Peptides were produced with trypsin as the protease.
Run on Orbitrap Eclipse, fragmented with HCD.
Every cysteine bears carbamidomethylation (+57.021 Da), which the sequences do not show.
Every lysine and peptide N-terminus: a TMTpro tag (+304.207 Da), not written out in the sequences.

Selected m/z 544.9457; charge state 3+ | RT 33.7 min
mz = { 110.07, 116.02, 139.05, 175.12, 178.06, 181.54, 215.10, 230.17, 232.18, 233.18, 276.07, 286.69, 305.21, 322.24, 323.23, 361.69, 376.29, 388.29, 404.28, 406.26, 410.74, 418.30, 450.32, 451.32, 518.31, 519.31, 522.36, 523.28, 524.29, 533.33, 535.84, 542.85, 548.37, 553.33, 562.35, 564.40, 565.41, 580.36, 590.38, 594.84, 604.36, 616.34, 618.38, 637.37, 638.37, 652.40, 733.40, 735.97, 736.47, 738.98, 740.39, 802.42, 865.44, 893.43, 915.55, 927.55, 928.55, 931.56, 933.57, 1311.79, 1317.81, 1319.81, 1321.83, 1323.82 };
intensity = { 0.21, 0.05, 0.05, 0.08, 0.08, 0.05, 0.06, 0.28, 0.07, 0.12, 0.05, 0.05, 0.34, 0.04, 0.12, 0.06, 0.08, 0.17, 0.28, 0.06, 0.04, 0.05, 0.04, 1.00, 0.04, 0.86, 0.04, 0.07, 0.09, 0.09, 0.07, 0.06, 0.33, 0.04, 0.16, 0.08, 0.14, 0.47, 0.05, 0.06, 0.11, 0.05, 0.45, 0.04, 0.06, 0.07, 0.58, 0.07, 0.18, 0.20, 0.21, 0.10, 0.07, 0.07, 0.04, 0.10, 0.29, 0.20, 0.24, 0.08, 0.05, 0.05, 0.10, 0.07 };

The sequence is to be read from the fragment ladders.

For precursor m/z 544.9457 and charge 3+: neutral mass 1631.815 Da.

The y series goes from the C-terminus, and its starting value is water plus a proton (19.018):
y1 451.32: +432.30 = K(+304.21)
y2 580.36: +129.04 = E
y3 740.39: +160.03 = C(+57.02)
MH+ minus the last y ion: 892.43 = a gap that this step does not resolve

b series (read from the N-terminus; start 1.007, a proton):
b1 404.28: +403.27 = V with the terminal +304.21
b2 519.31: +115.03 = D
b3 618.38: +99.07 = V
b4 733.40: +115.02 = D
b5 893.43: +160.03 = C(+57.02)
From the last b ion to the whole peptide (MH+ - H2O): 721.38 = a gap that this step does not resolve

The matching peptide is VDVDCCEK; 1631.814 Da is its calculated mass.

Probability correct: 99%
Labelled peaks: 451.32 = y1; 580.36 = y2; 740.39 = y3; 404.28 = b1; 519.31 = b2; 618.38 = b3; 733.40 = b4; 893.43 = b5; 562.35 = y2-18; 361.69 = y3-18^2+; 376.29 = a1; 590.38 = a3; 865.44 = a5; 215.10 = DV internal; 276.07 = DC internal; 305.21 = intact tag